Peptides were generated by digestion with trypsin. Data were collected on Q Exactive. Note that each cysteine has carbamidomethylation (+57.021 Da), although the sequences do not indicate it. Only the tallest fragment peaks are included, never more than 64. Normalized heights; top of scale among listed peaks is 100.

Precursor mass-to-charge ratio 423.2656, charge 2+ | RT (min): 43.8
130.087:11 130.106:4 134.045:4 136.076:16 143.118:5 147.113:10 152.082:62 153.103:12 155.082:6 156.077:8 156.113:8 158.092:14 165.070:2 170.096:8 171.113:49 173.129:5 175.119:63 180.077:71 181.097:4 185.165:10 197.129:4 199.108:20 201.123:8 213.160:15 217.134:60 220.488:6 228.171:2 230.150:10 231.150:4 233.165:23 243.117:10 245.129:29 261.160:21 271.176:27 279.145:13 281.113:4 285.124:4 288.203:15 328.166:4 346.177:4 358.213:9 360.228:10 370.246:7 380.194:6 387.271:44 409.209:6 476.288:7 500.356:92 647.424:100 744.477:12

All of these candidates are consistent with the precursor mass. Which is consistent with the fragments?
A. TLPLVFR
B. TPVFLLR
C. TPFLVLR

TPFLVLR, choice C. Ion matches (b and y): 2 for A, 5 for B and 8 for C.

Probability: 0.99
Peak labels:
175.12 y1
288.20 y2
387.27 y3
500.36 y4
647.42 y5
744.48 y6
199.11 b2
346.18 b3
158.09 y1-NH3
271.18 y2-NH3
370.25 y3-NH3
181.10 b2-H2O
328.17 b3-H2O
171.11 a2
185.17 internal-LV-CO
213.16 internal-LV
217.13 internal-PF-CO
233.17 internal-FL-CO
245.13 internal-PF
261.16 internal-FL
358.21 internal-PFL
360.23 internal-FLV